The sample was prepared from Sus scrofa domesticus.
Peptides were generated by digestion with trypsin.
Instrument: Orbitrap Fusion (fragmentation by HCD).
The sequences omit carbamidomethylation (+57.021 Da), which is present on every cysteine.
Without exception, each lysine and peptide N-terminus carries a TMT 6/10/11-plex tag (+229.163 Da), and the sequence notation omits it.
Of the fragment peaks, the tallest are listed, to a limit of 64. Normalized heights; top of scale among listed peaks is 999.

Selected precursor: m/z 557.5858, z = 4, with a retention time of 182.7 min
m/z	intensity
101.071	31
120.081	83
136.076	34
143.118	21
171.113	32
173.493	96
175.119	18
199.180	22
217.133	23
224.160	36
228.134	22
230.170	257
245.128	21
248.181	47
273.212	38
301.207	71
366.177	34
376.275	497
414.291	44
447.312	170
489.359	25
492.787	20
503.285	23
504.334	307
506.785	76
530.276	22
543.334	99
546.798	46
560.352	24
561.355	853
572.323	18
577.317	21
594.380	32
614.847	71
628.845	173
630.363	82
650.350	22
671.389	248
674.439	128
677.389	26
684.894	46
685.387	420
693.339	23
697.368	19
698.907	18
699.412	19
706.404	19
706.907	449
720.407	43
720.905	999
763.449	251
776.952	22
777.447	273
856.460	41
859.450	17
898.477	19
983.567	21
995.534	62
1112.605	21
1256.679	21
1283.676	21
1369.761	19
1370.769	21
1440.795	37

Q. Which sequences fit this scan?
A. ALESPERPFLAILGGAK
Confidence in the match: 99%

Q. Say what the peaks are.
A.
376.275: y1
447.312: y2
224.160: y2++
504.334: y3
561.355: y4
674.439: y5
301.207: b1
414.291: b2
543.334: b3
630.363: b4
856.460: b6
506.785: b7++
1256.679: b9
628.845: b9++
1369.761: b10
685.387: b10++
1440.795: b11
720.905: b11++
777.447: b12++
995.534: b7-NH3
546.798: b8-NH3++
273.212: a1
143.118: internal-LG-CO
171.113: internal-LG
217.133: internal-PF-CO
228.134: internal-LGG
245.128: internal-PF
120.081: immonium F
230.170: intact tag
1370.769: b10 isotope

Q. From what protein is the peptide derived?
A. Phosphoglycerate kinase 1 (PGK1, Q7SIB7), residues 200 to 216; the same sequence is also encoded elsewhere (other genes: 4).

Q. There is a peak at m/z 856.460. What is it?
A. m/z 856.460 corresponds to b6, i.e. the first 6 residues (ALESPE), charge 1+.

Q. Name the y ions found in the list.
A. y1, y2, y3, y4 and y5.